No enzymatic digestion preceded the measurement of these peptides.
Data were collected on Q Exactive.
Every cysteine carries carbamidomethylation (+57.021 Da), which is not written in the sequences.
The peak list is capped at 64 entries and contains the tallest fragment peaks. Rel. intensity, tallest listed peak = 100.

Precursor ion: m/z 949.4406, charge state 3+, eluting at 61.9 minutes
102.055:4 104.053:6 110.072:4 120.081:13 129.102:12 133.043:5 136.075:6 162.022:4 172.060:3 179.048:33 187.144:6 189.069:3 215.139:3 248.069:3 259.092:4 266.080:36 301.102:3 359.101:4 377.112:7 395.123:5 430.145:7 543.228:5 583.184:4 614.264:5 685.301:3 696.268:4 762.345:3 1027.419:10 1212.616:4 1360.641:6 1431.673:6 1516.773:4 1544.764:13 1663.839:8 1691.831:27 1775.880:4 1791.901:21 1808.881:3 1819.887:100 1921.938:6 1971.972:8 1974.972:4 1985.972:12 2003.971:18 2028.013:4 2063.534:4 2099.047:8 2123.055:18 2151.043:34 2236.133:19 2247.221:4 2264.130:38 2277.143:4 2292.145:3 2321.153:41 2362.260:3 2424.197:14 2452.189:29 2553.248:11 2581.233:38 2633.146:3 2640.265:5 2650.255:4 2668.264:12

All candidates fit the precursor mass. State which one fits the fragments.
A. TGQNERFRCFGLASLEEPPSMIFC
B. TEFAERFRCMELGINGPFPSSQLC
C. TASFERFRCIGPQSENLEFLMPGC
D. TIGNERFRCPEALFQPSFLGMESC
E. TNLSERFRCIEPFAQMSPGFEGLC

TIGNERFRCPEALFQPSFLGMESC, listed as D. The counts of b and y ions that match are 2 for A, 2 for B, 2 for C, 19 for D and 2 for E.

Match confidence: near certain
Interpreted peaks:
| m/z | ion |
|---|---|
| 102.055 | Imm-E |
| 104.053 | Imm-M |
| 120.081 | Imm-F |
| 133.043 | Imm-C(cam) |
| 179.048 | y1 |
| 187.144 | a2 |
| 189.069 | internal GM |
| 215.139 | b2 |
| 248.069 | y2-H2O |
| 266.080 | y2 |
| 377.112 | y3-H2O |
| 395.123 | y3 |
| 583.184 | y5 |
| 696.268 | y6 |
| 1027.419 | y9 |
| 1360.641 | b11 |
| 1431.673 | b12 |
| 1516.773 | a13 |
| 1544.764 | b13 |
| 1663.839 | a14 |
| 1691.831 | b14 |
| 1791.901 | a15 |
| 1819.887 | b15 |
| 1985.972 | b17-H2O |
| 2003.971 | b17 |
| 2123.055 | a18 |
| 2151.043 | b18 |
| 2236.133 | a19 |
| 2264.130 | b19 |
| 2321.153 | b20 |
| 2424.197 | a21 |
| 2452.189 | b21 |
| 2553.248 | a22 |
| 2581.233 | b22 |
| 2640.265 | a23 |
| 2650.255 | b23-H2O |
| 2668.264 | b23 |